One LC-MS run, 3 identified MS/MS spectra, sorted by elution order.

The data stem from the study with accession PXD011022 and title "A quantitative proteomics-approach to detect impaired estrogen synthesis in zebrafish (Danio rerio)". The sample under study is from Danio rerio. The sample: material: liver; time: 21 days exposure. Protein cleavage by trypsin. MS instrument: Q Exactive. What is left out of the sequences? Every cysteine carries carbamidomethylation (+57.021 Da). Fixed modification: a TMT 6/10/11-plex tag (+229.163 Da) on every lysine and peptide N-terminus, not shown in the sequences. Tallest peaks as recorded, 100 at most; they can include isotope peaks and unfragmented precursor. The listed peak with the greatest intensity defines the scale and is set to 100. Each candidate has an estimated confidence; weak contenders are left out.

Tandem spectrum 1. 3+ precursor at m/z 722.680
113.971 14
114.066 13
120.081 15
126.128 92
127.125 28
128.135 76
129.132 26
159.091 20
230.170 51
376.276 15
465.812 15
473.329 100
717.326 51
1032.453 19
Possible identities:
1. DENEWETPDSFNPK (confidence 90%)
Mods: only the fixed ones
Molecular formula: C90[13C]8H142N20[15N]2O33
Observed mass: 2165.018 Da
Labelled peaks:
| m/z | ion |
|---|---|
| 376.276 | y1 +K |
| 473.329 | y2 +P |
| 717.326 | b4 |
| 1032.453 | b6 +WE |
| 120.081 | imm(F) |
| 159.091 | imm(W) |
| 230.170 | tag ion |
| 126.128 | reporter ion |
| 127.125 | reporter ion |
| 128.135 | reporter ion |
| 129.132 | reporter ion |

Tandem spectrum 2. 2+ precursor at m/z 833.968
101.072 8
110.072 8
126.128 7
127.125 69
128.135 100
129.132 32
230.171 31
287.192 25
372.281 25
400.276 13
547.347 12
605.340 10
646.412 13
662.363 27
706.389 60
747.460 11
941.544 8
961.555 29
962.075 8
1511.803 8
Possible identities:
1. GIFVTVDTPYLGR (confidence 99%)
Mods: only the fixed ones
Molecular formula: C75[13C]4H124N17[15N]O21
From protein: (S)-2-hydroxy-acid oxidase (hao1, A4FVH7)
Protein positions: 154-166
Observed mass: 1665.921 Da
Labelled peaks:
| m/z | ion |
|---|---|
| 605.340 | y5 |
| 706.389 | y6 +T |
| 287.192 | b1 +G |
| 400.276 | b2 +I |
| 547.347 | b3 +F |
| 646.412 | b4 +V |
| 747.460 | b5 +T |
| 961.555 | b7 +VD |
| 372.281 | a2 |
| 230.171 | tag ion |
| 126.128 | reporter ion |
| 127.125 | reporter ion |
| 128.135 | reporter ion |
| 129.132 | reporter ion |

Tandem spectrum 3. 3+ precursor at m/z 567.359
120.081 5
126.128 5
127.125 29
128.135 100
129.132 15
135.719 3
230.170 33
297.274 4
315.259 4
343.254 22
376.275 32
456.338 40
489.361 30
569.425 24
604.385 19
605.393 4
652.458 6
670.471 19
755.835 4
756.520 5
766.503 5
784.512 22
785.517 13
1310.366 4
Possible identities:
1. LILTNVNVDLK (confidence 99%)
Mods: only the fixed ones
Molecular formula: C72[13C]8H140N16[15N]2O21
From protein: Isocitrate dehydrogenase [NADP] (idh2, Q7ZUP6)
Protein positions: 68-78
Observed mass: 1699.055 Da
Labelled peaks:
| m/z | ion |
|---|---|
| 376.275 | y1 +K |
| 489.361 | y2 +L |
| 604.385 | y3 +D |
| 343.254 | b1 +L |
| 456.338 | b2 +I |
| 569.425 | b3 +L |
| 670.471 | b4 +T |
| 784.512 | b5 +N |
| 652.458 | b4-H2O |
| 766.503 | b5-H2O |
| 315.259 | a1 |
| 756.520 | a5 |
| 230.170 | tag ion |
| 126.128 | reporter ion |
| 127.125 | reporter ion |
| 128.135 | reporter ion |
| 129.132 | reporter ion |
| 605.393 | y3 iso1 |
| 785.517 | b5 iso1 |